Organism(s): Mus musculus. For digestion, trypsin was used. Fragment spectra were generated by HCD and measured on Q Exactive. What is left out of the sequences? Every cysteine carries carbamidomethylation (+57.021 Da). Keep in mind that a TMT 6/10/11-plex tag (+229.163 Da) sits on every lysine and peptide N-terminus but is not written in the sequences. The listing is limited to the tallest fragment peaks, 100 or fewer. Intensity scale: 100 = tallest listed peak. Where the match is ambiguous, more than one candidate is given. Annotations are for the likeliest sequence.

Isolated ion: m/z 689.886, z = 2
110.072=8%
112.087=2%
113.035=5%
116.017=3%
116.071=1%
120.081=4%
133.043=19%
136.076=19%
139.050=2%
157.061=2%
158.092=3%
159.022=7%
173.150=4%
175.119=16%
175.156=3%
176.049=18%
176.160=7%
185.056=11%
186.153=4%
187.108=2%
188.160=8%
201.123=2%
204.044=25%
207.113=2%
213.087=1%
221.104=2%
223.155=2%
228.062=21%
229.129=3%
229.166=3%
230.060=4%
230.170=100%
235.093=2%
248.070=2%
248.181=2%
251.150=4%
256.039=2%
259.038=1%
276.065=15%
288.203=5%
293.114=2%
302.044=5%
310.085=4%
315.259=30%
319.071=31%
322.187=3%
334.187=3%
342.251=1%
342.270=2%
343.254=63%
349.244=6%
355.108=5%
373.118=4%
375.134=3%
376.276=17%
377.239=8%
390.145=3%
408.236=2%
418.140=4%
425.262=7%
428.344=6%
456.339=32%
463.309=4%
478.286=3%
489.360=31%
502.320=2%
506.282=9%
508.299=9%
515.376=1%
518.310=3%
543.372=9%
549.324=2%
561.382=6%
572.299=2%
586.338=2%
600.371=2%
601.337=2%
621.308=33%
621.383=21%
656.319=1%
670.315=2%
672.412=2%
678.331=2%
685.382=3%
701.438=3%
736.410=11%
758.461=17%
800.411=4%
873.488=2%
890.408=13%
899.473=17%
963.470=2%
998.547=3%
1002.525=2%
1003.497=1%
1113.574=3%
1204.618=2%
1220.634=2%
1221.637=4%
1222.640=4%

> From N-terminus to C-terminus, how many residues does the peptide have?
Peptide length = 8 residues.

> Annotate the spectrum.
120.081 → immonium F
230.170 → intact tag
349.244 → a1
376.276 → y1
377.239 → b1
478.286 → a2
489.360 → y2
506.282 → b2
621.308 → b3
678.331 → b4
701.438 → y4
758.461 → y5
873.488 → y6
890.408 → b6
1002.525 → y7
1003.497 → b7

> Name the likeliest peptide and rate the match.
FEDGPDLK (confidence 99%)

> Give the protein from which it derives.
Sorting nexin-7 (Snx7, Q9CY18), residues 23 to 30.